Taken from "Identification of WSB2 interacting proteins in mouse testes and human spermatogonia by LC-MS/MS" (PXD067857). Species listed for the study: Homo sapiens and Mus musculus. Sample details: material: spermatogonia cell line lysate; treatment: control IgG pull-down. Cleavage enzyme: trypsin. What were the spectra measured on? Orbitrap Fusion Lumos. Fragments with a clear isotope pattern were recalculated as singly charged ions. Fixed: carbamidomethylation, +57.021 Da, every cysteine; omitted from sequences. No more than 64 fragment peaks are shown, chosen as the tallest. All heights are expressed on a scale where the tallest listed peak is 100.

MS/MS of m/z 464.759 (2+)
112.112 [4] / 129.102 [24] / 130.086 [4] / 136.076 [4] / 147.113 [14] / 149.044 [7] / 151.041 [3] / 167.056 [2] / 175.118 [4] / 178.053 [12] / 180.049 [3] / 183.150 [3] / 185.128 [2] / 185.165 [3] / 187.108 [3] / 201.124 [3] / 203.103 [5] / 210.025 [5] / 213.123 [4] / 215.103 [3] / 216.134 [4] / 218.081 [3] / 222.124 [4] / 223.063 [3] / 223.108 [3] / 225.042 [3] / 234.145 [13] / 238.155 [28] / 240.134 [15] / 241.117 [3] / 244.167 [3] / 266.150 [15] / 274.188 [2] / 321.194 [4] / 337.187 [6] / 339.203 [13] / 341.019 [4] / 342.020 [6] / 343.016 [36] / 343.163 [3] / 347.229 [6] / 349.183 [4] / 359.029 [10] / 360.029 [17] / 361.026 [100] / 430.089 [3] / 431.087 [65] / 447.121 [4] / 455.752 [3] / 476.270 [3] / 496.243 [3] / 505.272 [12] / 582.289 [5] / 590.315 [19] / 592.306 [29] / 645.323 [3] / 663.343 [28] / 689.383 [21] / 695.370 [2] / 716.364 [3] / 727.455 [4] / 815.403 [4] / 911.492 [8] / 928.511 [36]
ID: [Glu->pyro-Glu]-EKVNELSK - moderate, 70%
Identified fragments: y1-H2O 129.102; y1-NH3 130.086; y1 147.113; y2-H2O 216.134; b2-H2O 222.124; b2-NH3 223.108; y2 234.145; b2 240.134; b3-H2O 321.194; b3 339.203; y3 347.229; p-H2O^2+ 455.752; y4 476.270; b5 582.289; y5 590.315; y6 689.383; b6 695.370; p 928.511